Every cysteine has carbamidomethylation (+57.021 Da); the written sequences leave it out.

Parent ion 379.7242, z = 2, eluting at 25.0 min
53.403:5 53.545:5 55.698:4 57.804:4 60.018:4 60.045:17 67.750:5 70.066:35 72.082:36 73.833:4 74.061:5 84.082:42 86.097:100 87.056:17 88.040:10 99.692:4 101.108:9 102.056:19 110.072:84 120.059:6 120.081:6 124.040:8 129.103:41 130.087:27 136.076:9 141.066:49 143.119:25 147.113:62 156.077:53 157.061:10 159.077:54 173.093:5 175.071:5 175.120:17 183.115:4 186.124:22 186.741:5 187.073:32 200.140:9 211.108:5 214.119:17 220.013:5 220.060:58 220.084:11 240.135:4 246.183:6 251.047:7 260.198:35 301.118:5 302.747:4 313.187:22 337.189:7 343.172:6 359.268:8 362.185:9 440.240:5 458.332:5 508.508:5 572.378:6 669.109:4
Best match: GENVVIK
Match confidence: very high
Molecular formula: C33H59N9O11
Calculated mass: 757.4334 Da
Precursor error: +0.6 ppm
Explained intensity: 48%
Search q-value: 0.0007
Protein match: Bent, isoform F (bt, D1YSG0)
Position in protein: 7758-7764
Precursor neutral mass: 757.434 Da
What each peak is: 72.082 -> immonium V, 84.082 -> immonium K-NH3, 86.097 -> immonium L/I, 87.056 -> immonium N, 101.108 -> immonium K, 102.056 -> immonium E, 129.103 -> y1-H2O, 130.087 -> y1-NH3, 147.113 -> y1, 159.077 -> a2, 187.073 -> b2, 260.198 -> y2, 301.118 -> b3, 313.187 -> NVV internal, 359.268 -> y3, 458.332 -> y4, 572.378 -> y5

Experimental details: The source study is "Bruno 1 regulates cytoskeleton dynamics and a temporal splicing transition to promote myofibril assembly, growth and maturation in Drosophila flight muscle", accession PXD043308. Source species: Drosophila melanogaster. Sample details: material: flight muscle. The proteins underwent trypsin digestion. Acquisition details: instrument Q Exactive HF, fragmentation HCD.